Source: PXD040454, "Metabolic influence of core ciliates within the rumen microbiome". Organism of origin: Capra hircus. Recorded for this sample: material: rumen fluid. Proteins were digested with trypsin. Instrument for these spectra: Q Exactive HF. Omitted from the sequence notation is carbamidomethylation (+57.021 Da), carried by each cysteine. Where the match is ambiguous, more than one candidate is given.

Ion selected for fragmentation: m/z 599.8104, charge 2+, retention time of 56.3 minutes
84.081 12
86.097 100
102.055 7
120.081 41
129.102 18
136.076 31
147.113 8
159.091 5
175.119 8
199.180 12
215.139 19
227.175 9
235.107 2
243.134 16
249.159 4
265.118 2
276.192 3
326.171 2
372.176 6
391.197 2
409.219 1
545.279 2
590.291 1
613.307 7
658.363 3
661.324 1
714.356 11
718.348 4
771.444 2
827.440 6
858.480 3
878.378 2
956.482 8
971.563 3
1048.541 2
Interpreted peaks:
  175.119 y1
  409.219 y3
  613.307 y5
  714.356 y6
  827.440 y7
  956.482 y8
  243.134 b2
  372.176 b3
  215.139 a2
  235.107 int. FS
  86.097 immonium L/I
  102.055 immonium E
  120.081 immonium F
Best hit: LEEITGFFSR [confident]
Modifications: none | Formula: C55H83N13O17 | Calculated monoisotopic mass: 1197.6030 Da | Precursor error: +2.7 ppm | Share of listed intensity explained: 64% | Bonds covered: 6 of 9 | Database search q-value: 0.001 | Measured neutral mass: 1197.606 Da